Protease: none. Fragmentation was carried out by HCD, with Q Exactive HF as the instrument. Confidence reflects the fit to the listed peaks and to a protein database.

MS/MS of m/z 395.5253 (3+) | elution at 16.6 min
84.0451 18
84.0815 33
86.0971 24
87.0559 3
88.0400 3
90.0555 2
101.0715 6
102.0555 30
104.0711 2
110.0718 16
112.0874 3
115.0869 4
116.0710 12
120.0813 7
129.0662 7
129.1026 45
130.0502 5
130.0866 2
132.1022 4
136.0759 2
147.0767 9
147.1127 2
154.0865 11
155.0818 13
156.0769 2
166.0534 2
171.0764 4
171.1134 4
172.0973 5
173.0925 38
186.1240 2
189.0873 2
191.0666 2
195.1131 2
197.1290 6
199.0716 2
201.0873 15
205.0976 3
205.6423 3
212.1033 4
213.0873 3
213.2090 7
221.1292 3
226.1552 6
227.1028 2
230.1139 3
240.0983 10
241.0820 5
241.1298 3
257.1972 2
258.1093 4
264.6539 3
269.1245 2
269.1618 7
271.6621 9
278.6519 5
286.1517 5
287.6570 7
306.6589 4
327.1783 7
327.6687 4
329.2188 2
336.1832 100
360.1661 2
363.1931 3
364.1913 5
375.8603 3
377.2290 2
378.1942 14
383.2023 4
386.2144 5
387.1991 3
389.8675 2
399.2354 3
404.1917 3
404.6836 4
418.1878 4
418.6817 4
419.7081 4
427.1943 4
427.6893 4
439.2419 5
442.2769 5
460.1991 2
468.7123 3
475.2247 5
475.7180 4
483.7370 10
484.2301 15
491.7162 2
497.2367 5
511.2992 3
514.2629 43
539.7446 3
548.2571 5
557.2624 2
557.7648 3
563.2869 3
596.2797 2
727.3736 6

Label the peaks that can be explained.
  173.0925 a2
  84.0815 Imm-K-NH3
  102.0555 Imm-E
  86.0971 Imm-L/I
  84.0451 Imm-E-H2O
  110.0718 Imm-H
  201.0873 b2
  484.2301 y8-NH3(2+)
  483.7370 y8-H2O(2+)
  269.1618 y2
  101.0715 Imm-Q
  727.3736 y6
  548.2571 y9-H2O(2+)
  364.1913 y6(2+)
  132.1022 y1
  419.7081 y7-H2O(2+)
  383.2023 y3
  511.2992 y4
  87.0559 Imm-N
  557.7648 y9(2+) isotope
  557.2624 y9(2+)

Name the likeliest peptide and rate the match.
AEQESEKNHL - 99%

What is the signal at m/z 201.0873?
You are looking at b2 at m/z 201.0873, which corresponds to the first 2 residues (AE), charge 1+.

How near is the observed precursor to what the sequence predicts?
Expected m/z 395.5229; deviation +6.0 ppm.

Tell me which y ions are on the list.
y1, y2, y3, y4, y6 and y9.